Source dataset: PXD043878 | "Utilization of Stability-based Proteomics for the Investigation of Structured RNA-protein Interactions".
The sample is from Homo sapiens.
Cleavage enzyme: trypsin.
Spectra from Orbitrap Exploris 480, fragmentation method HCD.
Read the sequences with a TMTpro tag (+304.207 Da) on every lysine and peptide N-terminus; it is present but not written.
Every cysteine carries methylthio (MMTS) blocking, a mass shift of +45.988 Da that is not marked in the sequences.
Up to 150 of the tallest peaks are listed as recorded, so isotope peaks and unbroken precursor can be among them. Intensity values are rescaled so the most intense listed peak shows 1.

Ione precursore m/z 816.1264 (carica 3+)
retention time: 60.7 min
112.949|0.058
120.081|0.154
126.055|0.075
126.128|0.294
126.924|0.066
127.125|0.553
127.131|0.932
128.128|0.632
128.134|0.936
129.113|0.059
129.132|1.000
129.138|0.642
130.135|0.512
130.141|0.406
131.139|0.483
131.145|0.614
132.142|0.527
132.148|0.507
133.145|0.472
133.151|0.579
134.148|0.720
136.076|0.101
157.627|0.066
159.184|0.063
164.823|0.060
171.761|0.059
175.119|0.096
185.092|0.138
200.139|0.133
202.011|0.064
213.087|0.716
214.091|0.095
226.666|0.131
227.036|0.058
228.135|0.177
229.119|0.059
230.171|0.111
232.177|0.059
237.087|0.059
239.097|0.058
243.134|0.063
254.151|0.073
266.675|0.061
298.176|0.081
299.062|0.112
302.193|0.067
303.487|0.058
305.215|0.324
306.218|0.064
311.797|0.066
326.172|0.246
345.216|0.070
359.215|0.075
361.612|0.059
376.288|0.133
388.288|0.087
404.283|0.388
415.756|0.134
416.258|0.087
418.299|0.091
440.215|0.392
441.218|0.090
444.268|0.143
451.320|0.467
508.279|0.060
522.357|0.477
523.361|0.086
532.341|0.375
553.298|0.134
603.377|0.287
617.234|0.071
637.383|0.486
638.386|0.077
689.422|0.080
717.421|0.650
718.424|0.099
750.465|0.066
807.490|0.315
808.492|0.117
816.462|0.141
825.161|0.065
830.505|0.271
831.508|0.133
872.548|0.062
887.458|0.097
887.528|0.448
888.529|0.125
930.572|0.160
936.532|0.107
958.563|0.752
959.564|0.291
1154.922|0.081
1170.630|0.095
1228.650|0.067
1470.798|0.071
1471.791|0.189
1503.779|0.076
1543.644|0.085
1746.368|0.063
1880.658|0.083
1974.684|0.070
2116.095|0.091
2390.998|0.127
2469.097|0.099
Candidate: VQANLGAPDINIEGLDAK
Certainty: confident
Modifications: only the fixed ones
Molecular formula: C95[13C]14H182N24[15N]4O34
Theoretical neutral mass: 2445.3724 Da
Source protein: Neuroblast differentiation-associated protein AHNAK (AHNAK, Q09666)
Residues: 5164-5181
Taxon: Homo sapiens
Precursor neutral mass: 2445.357 Da
Matched peaks:
  451.320 y1
  522.357 y2
  637.383 y3
  750.465 y4
  807.490 y5
  936.532 y6
  404.283 b1
  532.341 b2
  603.377 b3
  717.421 b4
  830.505 b5
  887.528 b6
  958.563 b7
  1471.791 y11-17
  376.288 a1
  689.422 a4
  930.572 a7
  185.092 internal PD-28
  200.139 internal NL-28
  213.087 internal PD
  228.135 internal NL
  229.119 internal DI
  243.134 internal IE
  326.172 internal PDI
  440.215 internal PDIN
  553.298 internal PDINI
  305.215 intact tag
  126.128 reporter
  127.125 reporter
  127.131 reporter
  128.128 reporter
  128.134 reporter
  129.132 reporter
  129.138 reporter
  130.135 reporter
  130.141 reporter
  131.139 reporter
  131.145 reporter
  132.142 reporter
  132.148 reporter
  133.145 reporter
  133.151 reporter
  134.148 reporter
  214.091 internal PD M+1
  306.218 intact tag M+1
  441.218 internal PDIN M+1
  523.361 y2 M+1
  638.386 y3 M+1
  718.424 b4 M+1
  808.492 y5 M+1
  831.508 b5 M+1
  888.529 b6 M+1
  959.564 b7 M+1